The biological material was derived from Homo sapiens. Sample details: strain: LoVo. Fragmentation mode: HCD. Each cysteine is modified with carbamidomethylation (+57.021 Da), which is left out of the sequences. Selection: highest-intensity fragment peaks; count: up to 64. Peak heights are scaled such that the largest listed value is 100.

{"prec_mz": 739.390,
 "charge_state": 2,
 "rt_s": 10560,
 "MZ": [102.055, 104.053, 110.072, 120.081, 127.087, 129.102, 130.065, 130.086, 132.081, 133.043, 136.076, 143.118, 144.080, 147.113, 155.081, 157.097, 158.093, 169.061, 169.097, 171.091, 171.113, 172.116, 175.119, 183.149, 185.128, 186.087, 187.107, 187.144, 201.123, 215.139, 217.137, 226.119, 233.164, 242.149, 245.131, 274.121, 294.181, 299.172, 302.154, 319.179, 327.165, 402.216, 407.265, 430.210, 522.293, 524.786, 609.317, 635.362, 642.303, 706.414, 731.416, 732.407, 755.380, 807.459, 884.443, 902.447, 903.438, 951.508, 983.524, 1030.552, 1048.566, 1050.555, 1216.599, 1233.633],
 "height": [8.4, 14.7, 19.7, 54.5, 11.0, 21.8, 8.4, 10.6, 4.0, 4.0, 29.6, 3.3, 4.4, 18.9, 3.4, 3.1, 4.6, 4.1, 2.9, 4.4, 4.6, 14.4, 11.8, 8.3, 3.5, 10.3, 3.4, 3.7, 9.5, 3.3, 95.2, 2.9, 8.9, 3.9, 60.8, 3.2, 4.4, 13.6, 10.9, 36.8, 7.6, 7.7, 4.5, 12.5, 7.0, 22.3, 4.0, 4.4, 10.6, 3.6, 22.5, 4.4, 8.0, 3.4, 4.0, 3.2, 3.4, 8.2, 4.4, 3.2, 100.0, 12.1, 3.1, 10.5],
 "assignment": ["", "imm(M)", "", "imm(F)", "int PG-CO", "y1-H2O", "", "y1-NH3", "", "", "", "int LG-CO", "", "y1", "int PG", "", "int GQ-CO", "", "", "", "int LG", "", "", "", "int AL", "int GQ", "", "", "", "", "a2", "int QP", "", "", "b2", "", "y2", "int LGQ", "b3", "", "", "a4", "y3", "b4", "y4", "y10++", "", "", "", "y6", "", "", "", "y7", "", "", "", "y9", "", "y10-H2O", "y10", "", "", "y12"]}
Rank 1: MLGQPGSTALDLFK
Probability: 0.99
Modifications: none | Calculated mass: 1476.7647 Da | Share of listed intensity explained: 65% | Protein match: Pre-mRNA-processing factor 40 homolog A (PRPF40A, O75400)